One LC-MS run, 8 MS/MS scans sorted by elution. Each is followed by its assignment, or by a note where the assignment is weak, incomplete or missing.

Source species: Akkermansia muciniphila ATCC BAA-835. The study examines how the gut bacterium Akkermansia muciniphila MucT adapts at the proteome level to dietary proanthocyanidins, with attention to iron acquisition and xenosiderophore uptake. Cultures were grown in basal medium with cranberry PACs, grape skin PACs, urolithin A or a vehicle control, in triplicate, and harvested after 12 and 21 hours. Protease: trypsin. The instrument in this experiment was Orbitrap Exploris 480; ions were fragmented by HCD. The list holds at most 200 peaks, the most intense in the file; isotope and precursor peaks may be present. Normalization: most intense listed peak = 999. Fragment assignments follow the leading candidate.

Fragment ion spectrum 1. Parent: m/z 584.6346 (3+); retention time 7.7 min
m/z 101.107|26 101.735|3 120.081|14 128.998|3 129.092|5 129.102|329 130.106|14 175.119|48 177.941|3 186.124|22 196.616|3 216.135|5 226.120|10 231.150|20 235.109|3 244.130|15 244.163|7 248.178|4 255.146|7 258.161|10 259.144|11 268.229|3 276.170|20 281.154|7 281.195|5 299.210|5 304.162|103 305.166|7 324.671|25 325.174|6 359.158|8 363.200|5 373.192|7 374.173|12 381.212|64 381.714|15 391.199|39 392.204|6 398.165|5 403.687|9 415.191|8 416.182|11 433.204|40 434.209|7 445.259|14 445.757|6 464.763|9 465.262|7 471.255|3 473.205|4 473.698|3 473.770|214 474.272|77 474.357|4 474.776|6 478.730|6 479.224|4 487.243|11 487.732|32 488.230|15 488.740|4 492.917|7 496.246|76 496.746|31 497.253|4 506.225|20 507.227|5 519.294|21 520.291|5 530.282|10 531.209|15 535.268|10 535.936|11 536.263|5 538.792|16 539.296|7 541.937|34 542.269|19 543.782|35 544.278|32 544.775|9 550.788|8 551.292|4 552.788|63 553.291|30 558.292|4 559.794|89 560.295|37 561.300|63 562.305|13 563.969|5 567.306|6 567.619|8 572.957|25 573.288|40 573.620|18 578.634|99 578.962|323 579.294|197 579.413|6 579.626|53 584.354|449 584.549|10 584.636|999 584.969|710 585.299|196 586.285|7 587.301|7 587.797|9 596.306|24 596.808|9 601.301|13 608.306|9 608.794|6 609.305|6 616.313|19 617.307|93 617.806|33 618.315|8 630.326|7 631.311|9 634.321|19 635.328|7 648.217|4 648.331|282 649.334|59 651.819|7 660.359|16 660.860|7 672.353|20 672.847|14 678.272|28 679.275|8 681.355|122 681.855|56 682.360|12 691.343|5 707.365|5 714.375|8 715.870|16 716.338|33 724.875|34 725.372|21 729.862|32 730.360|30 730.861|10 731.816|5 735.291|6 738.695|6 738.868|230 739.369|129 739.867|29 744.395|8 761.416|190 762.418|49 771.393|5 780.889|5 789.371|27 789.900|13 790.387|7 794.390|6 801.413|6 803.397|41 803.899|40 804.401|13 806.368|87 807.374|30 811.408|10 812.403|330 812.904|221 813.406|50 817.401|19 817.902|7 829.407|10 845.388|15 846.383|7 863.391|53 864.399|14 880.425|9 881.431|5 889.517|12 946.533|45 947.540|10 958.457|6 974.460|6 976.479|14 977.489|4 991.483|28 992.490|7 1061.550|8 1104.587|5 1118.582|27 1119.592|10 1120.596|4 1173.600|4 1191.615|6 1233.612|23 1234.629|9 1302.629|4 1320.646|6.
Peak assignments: nothing assigned
Ranking: unidentified

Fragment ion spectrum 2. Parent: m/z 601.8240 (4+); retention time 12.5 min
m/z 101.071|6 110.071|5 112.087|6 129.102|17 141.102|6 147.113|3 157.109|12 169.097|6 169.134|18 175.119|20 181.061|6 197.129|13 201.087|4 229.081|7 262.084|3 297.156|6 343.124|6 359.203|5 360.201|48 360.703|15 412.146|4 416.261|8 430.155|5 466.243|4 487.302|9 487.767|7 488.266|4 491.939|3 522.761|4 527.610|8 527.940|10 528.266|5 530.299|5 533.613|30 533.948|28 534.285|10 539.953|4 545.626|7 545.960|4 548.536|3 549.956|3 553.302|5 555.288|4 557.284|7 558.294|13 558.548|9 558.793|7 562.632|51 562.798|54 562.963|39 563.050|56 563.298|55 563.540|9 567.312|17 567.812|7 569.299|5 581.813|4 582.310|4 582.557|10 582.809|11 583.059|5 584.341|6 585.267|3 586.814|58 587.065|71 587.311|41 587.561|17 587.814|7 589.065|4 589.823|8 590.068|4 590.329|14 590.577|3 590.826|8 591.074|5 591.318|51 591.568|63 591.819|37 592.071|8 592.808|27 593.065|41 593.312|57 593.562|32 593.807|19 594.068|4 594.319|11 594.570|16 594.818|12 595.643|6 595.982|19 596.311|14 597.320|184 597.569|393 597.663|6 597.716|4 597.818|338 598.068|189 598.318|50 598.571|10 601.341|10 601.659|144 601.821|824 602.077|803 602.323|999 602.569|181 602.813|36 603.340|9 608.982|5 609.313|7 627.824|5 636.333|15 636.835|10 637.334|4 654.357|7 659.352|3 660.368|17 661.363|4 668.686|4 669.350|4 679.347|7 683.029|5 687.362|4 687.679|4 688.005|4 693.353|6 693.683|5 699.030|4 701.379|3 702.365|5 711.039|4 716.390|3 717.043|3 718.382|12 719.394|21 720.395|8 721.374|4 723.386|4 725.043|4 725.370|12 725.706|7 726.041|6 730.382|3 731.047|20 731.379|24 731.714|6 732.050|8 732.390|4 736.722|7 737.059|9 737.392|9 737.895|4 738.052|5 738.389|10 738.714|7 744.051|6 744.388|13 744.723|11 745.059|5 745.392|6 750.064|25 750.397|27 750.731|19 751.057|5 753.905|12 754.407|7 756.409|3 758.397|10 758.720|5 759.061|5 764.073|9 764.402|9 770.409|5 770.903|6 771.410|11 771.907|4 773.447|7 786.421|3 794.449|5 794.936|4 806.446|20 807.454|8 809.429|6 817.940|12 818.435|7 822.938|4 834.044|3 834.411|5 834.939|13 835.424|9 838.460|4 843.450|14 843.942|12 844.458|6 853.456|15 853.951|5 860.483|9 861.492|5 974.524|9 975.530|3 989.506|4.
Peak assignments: nothing assigned
Ranking: no peptide assigned

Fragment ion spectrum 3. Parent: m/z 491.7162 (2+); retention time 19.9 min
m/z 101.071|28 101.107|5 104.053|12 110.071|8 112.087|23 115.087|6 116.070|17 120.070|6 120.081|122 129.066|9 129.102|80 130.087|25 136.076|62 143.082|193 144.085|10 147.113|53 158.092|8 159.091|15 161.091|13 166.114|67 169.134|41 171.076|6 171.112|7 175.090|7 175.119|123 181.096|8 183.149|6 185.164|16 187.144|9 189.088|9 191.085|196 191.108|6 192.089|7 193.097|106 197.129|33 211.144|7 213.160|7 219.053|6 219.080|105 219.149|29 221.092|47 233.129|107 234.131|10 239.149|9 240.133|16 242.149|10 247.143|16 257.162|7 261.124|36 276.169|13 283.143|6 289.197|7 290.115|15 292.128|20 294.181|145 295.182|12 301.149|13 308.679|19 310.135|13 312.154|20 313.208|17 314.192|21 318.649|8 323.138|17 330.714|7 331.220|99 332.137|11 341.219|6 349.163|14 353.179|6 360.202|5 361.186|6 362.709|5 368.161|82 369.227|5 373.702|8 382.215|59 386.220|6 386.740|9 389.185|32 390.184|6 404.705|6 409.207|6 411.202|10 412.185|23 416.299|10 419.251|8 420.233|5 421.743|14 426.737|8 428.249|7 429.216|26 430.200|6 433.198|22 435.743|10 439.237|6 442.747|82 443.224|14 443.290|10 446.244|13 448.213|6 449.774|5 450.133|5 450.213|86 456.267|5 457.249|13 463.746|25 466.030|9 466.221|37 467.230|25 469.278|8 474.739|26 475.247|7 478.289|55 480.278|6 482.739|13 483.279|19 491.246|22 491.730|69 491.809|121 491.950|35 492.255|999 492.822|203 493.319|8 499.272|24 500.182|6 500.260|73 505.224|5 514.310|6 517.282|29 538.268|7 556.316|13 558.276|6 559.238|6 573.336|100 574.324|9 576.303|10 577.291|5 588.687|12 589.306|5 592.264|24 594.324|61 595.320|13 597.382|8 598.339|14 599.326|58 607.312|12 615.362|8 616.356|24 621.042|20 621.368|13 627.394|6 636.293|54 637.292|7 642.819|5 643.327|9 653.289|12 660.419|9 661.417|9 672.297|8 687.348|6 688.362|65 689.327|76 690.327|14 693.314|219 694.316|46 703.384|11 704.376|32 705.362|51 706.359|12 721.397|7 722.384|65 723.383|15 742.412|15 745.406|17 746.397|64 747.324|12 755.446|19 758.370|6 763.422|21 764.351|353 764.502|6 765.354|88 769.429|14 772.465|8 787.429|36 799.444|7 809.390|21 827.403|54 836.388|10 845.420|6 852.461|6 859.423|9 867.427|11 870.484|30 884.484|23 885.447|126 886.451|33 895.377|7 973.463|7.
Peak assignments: nothing assigned
Ranking: no confident match

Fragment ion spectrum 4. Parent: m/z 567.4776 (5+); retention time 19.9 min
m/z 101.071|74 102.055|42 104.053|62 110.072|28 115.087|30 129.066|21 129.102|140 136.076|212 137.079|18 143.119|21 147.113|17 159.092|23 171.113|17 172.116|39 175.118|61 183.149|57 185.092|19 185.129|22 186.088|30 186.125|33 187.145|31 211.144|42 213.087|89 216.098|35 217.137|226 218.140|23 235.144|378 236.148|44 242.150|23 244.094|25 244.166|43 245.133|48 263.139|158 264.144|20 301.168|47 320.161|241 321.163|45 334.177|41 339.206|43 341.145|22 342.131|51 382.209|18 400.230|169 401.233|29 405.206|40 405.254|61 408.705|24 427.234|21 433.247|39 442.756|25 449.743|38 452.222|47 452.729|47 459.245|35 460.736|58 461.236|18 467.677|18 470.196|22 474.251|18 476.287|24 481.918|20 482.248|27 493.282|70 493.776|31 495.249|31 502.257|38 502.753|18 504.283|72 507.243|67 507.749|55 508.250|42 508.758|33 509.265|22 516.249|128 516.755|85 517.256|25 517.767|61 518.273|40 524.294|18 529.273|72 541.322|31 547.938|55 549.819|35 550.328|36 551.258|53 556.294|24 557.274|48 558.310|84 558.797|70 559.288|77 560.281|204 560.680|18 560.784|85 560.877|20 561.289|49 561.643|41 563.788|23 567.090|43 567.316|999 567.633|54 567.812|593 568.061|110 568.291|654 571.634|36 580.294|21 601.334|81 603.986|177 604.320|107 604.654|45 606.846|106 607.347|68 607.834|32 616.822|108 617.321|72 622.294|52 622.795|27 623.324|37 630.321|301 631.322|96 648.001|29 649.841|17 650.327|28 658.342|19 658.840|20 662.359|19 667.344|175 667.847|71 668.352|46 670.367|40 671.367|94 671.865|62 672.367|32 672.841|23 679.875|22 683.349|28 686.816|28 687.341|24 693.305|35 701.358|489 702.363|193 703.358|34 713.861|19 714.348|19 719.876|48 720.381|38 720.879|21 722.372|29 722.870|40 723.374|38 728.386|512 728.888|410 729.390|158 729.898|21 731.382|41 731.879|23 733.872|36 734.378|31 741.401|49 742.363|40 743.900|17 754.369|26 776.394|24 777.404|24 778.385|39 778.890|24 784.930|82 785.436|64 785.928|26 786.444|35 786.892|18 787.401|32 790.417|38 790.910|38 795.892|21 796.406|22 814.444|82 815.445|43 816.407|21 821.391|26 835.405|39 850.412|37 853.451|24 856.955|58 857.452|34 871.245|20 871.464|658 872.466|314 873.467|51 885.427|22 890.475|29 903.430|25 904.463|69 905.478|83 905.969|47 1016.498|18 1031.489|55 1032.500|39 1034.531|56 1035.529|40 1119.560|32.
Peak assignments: 136.08 imm Y | 129.10 y1-H2O | 601.33 y7 | 504.28 y6 | 507.24 y11-NH3(2+) | 507.75 y11-NH3(2+) iso1 | 301.17 y7(2+) | 452.22 b8(2+) | 102.06 a1 | 508.25 y11-NH3(2+) iso2 | 433.25 y5 | 449.74 y10-NH3(2+) | 186.13 y2-H2O | 787.40 y9 | 821.39 y23(3+) | 903.43 b8 | 563.79 y12-NH3(2+) | 885.43 b8-H2O | 137.08 imm Y iso1 | 147.11 y1
Ranking: {"EKNLSICDYDFKAYIDKEGPATAGGK": "35%"}
Probable second peptide in the scan: VYGLATEPGAR (2+), giving 263.14 b2 | 320.16 b3 | 400.23 y4 | 701.36 y7 | 734.38 b7 | 814.44 y8 | 871.46 y9 | 1034.53 y10

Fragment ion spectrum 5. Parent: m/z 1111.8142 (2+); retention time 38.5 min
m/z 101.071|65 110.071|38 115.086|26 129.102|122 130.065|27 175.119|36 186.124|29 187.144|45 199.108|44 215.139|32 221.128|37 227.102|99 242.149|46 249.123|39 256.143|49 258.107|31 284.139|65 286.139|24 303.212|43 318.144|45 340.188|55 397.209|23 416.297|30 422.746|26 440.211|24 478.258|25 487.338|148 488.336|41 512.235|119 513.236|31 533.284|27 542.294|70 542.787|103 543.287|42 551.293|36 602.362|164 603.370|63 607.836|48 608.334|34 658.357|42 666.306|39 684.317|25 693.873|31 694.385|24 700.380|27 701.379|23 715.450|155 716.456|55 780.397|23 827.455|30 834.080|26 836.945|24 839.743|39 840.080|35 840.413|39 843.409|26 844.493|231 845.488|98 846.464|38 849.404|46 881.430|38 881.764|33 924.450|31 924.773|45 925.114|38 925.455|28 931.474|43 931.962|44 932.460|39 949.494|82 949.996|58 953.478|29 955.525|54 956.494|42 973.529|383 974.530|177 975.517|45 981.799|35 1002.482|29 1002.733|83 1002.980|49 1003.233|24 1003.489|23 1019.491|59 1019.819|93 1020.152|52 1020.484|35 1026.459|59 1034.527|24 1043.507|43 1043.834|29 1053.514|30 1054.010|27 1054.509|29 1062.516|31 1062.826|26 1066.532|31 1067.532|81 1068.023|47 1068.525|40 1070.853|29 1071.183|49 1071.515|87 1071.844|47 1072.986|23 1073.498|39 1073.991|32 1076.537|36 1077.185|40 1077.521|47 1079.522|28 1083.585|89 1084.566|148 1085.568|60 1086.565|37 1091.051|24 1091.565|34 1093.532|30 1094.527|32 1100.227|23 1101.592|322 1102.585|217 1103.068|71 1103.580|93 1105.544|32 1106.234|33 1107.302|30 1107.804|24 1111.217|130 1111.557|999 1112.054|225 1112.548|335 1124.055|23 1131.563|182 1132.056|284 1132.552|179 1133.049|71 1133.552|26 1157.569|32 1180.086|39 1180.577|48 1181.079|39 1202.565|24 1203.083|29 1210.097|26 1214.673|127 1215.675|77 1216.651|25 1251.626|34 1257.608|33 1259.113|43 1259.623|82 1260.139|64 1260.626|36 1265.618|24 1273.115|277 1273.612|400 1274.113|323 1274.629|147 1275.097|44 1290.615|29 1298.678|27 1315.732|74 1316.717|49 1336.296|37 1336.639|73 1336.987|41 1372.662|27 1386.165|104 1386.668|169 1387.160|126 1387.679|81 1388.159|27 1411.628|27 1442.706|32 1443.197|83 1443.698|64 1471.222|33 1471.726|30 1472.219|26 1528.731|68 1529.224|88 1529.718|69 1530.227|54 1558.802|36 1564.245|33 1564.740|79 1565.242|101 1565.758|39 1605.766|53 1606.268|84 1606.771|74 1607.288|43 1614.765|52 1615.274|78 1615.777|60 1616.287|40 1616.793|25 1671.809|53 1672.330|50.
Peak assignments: nothing assigned
Ranking: none found

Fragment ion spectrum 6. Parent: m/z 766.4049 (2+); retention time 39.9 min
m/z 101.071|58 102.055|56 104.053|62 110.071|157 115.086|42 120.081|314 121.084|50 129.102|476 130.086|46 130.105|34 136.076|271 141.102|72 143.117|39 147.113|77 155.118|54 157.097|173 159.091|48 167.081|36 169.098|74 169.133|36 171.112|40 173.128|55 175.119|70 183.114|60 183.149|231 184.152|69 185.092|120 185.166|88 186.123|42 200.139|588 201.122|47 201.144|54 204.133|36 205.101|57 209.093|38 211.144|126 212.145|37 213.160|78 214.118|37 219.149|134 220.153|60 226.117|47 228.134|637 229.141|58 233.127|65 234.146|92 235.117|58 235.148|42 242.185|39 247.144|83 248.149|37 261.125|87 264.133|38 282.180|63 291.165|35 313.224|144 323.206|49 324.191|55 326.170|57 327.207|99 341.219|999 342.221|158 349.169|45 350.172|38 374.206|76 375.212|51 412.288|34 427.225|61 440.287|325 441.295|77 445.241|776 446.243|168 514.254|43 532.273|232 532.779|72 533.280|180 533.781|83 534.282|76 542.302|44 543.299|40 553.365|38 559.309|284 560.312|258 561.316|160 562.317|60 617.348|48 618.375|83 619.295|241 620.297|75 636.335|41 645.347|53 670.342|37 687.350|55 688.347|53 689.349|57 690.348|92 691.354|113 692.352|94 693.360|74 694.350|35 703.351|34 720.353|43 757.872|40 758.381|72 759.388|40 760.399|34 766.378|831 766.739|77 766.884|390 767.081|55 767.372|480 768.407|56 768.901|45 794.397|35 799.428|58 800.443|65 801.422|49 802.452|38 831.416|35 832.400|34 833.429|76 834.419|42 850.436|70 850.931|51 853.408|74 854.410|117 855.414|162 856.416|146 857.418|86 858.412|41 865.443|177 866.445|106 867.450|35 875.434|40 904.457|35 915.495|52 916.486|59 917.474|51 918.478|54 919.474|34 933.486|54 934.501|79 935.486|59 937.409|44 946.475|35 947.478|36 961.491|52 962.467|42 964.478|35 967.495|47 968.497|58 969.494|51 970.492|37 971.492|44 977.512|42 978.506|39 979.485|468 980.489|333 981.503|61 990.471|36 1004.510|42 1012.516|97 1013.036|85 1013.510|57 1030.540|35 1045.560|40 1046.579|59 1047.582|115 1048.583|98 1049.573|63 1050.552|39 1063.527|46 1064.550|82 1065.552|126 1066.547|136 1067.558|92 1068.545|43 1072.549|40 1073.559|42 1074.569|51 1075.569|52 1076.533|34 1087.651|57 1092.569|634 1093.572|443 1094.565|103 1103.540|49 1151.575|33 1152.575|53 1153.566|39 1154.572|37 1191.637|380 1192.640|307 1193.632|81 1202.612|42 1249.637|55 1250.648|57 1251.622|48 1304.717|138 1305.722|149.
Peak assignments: nothing assigned
Ranking: unknown

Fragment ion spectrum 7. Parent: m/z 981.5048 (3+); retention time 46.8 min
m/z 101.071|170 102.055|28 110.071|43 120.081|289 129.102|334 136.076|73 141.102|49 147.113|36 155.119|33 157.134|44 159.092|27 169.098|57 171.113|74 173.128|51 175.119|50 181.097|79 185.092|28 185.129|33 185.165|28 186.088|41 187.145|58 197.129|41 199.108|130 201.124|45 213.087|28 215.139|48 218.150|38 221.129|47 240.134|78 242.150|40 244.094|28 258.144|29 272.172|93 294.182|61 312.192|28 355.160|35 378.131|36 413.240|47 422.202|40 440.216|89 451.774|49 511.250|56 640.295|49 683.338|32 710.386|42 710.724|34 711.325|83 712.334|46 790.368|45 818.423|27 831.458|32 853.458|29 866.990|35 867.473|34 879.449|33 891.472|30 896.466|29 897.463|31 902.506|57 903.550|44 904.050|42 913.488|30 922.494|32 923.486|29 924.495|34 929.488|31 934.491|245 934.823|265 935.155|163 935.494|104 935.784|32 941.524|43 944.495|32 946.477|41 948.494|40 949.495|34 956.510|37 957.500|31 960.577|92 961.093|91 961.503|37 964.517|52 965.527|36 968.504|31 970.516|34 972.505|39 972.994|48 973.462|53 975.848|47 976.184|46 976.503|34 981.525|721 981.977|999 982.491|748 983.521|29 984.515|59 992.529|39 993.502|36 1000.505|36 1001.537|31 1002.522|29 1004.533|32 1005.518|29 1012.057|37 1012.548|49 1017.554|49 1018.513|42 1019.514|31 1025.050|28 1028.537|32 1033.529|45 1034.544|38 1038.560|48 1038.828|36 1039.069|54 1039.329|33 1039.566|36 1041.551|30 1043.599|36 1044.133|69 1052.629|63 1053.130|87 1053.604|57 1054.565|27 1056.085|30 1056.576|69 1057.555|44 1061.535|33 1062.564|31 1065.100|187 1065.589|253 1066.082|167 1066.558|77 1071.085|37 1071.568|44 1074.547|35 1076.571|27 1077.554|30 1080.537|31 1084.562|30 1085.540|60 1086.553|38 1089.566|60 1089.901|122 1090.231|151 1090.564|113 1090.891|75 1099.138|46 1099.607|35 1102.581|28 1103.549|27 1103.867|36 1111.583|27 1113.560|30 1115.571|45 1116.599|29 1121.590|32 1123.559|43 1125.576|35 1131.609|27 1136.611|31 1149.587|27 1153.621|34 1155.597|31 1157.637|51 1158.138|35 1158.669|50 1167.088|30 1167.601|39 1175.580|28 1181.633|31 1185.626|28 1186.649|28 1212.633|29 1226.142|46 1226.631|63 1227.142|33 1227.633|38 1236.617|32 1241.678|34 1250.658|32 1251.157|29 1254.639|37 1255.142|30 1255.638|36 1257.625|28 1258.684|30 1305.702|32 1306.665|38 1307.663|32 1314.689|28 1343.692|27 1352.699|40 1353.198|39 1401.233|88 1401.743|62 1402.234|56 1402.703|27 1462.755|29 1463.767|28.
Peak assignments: nothing assigned
Ranking: no confident match

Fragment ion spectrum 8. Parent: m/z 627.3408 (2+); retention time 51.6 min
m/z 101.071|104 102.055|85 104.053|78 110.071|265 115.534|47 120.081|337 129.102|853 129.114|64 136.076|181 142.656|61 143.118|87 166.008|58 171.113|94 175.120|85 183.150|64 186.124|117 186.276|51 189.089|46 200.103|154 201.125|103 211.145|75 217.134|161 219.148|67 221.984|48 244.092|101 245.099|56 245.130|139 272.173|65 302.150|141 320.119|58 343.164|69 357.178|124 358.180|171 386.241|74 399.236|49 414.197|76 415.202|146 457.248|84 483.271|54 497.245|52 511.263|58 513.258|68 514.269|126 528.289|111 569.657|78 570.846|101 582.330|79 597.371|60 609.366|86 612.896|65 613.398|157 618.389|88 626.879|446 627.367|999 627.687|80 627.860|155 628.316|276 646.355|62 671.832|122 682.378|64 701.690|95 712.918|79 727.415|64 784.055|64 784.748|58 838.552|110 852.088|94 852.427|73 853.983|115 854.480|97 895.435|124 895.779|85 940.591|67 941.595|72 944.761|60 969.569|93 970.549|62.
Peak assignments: nothing assigned
Ranking: no peptide assigned